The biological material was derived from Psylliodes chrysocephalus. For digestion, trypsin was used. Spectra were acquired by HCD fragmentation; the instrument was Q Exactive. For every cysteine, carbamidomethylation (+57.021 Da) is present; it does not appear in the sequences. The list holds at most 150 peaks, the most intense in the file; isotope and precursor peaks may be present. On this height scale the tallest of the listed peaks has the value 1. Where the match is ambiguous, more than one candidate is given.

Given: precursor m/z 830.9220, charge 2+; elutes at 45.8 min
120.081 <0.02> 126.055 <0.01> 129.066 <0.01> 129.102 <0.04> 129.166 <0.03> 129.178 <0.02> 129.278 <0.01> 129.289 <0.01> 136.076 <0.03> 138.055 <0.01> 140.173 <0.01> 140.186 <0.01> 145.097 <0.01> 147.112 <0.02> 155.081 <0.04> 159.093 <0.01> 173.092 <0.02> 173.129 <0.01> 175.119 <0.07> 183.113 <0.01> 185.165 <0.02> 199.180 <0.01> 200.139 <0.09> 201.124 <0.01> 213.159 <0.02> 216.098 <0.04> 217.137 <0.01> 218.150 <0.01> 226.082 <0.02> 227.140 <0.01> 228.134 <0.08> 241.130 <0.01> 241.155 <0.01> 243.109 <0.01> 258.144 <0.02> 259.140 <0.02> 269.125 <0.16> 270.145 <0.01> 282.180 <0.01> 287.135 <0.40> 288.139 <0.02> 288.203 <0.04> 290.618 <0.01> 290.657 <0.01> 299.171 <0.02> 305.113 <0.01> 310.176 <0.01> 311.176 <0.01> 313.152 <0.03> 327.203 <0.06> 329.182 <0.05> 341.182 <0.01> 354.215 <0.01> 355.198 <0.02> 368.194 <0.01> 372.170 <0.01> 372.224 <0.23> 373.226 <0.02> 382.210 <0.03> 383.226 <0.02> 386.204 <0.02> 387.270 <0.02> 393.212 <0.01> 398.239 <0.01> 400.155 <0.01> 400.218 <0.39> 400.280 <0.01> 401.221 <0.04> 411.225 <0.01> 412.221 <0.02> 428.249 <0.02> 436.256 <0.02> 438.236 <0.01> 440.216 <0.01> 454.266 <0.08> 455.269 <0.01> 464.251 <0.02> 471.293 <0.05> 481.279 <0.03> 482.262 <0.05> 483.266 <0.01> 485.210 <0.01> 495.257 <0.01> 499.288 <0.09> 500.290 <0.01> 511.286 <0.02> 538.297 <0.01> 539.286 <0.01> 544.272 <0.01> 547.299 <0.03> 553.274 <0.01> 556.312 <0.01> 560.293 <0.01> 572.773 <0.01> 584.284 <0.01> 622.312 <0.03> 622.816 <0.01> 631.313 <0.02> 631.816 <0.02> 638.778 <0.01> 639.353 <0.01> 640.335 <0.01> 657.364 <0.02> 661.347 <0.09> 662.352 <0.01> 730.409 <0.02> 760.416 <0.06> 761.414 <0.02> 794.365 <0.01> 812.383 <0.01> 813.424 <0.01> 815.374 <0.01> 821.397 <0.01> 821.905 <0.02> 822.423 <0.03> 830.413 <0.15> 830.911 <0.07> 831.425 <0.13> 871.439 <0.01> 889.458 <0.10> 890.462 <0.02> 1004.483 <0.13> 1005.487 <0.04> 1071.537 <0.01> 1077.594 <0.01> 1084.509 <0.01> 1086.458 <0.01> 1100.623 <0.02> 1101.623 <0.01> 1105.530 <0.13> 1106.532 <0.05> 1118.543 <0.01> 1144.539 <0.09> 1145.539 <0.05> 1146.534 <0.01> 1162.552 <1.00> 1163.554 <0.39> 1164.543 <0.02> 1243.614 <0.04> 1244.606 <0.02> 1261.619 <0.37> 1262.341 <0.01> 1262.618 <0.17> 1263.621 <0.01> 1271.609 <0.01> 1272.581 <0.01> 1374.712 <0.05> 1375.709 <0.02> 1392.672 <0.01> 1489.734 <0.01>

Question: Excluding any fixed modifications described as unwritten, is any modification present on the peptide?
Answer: No.

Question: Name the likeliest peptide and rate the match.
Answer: ATNLVGTDEVNCVLR
Assignment confidence: 0.99
Alternative assignments: none

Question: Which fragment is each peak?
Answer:
145.097: a2
155.081: b2-H2O
173.092: b2
175.119: y1
185.165: LV-CO internal
200.139: NL-CO internal
213.159: LV internal
216.098: TN internal
228.134: NL internal
258.144: VGT internal
259.140: a3
269.125: b3-H2O
287.135: b3
288.139: b3 M+1
288.203: y2
327.203: NLV internal
329.182: TNL internal
372.224: a4
373.226: a4 M+1
382.210: b4-H2O
387.270: y3
400.218: b4
401.221: b4 M+1
428.249: TNLV internal
471.293: a5
481.279: b5-H2O
482.262: b5-NH3
483.266: b5-NH3 M+1
499.288: b5
500.290: b5 M+1
538.297: b6-H2O
539.286: b6-NH3
547.299: y4
553.274: y9(2+)
556.312: b6
572.773: y10-H2O(2+)
622.312: y11-H2O(2+)
622.816: y11-H2O(2+) M+1
631.313: y11(2+)
631.816: y11(2+) M+1
639.353: b7-H2O
640.335: b7-NH3
657.364: b7
661.347: y5
662.352: y5 M+1
760.416: y6
761.414: y6 M+1
821.905: precursor-H2O(2+)
871.439: y7-H2O
889.458: y7
890.462: y7 M+1
1004.483: y8
1005.487: y8 M+1
1105.530: y9
1106.532: y9 M+1
1144.539: y10-H2O
1145.539: y10-H2O M+1
1146.534: y10-H2O M+2
1162.552: y10
1163.554: y10 M+1
1243.614: y11-H2O
1261.619: y11
1262.618: y11 M+1
1263.621: y11 M+2
1374.712: y12
1375.709: y12 M+1

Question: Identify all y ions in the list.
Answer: y1, y2, y3, y4, y5, y6, y7, y8, y9, y10, y11 and y12.

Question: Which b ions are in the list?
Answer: b2, b3, b4, b5, b6 and b7.